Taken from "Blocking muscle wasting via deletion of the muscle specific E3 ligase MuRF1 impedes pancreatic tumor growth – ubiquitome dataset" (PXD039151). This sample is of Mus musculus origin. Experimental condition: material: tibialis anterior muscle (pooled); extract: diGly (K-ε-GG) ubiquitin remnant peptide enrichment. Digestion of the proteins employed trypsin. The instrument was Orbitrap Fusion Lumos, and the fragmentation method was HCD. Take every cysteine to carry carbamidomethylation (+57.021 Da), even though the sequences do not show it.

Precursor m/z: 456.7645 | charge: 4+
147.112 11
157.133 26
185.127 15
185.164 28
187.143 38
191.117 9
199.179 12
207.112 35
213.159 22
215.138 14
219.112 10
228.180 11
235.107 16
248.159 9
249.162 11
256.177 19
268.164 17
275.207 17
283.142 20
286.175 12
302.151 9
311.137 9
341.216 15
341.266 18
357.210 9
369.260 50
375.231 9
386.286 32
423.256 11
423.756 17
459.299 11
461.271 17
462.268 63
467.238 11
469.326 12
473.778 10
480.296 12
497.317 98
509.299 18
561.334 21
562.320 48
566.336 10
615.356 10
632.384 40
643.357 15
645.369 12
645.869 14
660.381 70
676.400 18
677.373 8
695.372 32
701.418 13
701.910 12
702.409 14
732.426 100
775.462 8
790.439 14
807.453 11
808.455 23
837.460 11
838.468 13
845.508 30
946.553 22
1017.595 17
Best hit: RVIQYFATIAVTGEKK
Certainty: high, 99%
PTMs: none
Taxon: Mus musculus
Residues whose order the peaks leave open: R1-V2, A10-V11, G13-E14
Fragment ions: 147.112 y1; 157.133 int(IA-CO); 185.127 int(IA); 185.164 int(VI-CO); 187.143 int(TI-CO); 191.117 int(FA-CO); 213.159 int(VI); 215.138 int(TI); 219.112 int(FA); 228.180 a2; 249.162 b4^2+; 256.177 b2; 268.164 int(ATI-H2O); 275.207 y2; 283.142 int(YF-CO); 286.175 int(ATI); 311.137 int(YF); 341.216 int(VIQ); 341.266 a3; 357.210 int(ATIA); 369.260 b3; 423.256 y8^2+; 461.271 y4; 469.326 a4; 473.778 y9^2+; 480.296 b4-NH3; 497.317 b4; 509.299 y10^2+; 562.320 y5; 632.384 a5; 643.357 b5-NH3; 660.381 b5; 732.426 y7; 807.453 b6; 845.508 y8; 946.553 y9; 1017.595 y10